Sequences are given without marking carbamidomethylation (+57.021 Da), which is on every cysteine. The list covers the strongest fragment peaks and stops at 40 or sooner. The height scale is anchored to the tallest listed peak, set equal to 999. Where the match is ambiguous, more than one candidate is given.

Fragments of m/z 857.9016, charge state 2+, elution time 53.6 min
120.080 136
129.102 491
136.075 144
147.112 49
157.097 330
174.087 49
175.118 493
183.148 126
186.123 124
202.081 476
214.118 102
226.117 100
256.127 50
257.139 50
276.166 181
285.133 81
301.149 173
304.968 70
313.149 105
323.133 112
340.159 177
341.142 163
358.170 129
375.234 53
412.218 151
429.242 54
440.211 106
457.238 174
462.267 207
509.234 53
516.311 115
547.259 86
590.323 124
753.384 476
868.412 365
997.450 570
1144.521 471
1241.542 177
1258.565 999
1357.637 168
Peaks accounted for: y1 = 175.118, y2 = 276.166, y3 = 375.234, y4 = 462.267, y5 = 590.323, y6 = 753.384, y7 = 868.412, y8 = 997.450, y9 = 1144.521, y10 = 1258.565, y11 = 1357.637, b2 = 157.097, b4 = 358.170, b5 = 457.238, y10-NH3 = 1241.542, b3-H2O = 226.117, b4-H2O = 340.159, b4-NH3 = 341.142, b5-NH3 = 440.211, a2 = 129.102, a5 = 429.242, internal-SN-CO = 174.087, internal-NV-CO = 186.123, internal-SN = 202.081, internal-NV = 214.118, internal-VSN = 301.149, Imm-F = 120.080, Imm-Y = 136.075
ID: GVSNVNFEDYQSVTR, probability 99%
Precursor mass error: -4.2 ppm
Intensity explained: 87%
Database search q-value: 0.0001
Order taken from the database: G1-V2, S3-N4

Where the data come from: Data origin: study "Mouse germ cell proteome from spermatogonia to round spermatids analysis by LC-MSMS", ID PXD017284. The specimen is from Mus musculus. Sample details: material: male germ cells; fraction: fraction 2. Protein digestion was performed with trypsin. Acquisition details: instrument Q Exactive HF, fragmentation HCD.